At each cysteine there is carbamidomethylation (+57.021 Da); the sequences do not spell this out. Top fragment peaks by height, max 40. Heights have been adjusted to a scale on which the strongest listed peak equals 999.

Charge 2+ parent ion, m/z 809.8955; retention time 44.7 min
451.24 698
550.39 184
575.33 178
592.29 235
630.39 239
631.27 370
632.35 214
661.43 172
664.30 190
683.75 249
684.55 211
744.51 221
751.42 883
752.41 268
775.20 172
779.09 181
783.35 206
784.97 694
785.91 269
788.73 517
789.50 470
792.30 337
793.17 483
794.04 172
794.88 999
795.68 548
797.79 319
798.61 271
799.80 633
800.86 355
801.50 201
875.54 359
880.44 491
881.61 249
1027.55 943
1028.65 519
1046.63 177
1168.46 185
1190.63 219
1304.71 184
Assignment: LNSNYFESNVYLR, probability 0.99
Modifications: none
Formula: C73H107N19O23
Monoisotopic mass: 1617.7787 Da
Mass error: -1.4 ppm
Matched intensity: 39%
Bonds covered: 8 of 12
Protein: Uncharacterized protein (Tb07.33N13.330, Q582L8)
Protein positions: 45-57
Neutral mass: 1617.776 Da
Explained peaks: 451.24 -> y3; 550.39 -> y4; 575.33 -> b5-NH3; 592.29 -> b5; 664.30 -> y5; 744.51 -> y12-H2O 2+; 751.42 -> y6; 752.41 -> y6 isotope; 880.44 -> y7; 881.61 -> y7 isotope; 1027.55 -> y8; 1028.65 -> y8 isotope; 1168.46 -> b10; 1190.63 -> y9; 1304.71 -> y10

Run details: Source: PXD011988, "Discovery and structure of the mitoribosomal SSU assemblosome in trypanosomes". organism=Trypanosoma brucei brucei TREU927. Recorded for this sample: strain: TREU927; material: affinity-purified mitoribosomal small subunit assembly intermediate. For digestion, trypsin was used. The instrument used was LTQ Orbitrap Elite. Fragments were measured at unit resolution, so match them within 0.5 m/z.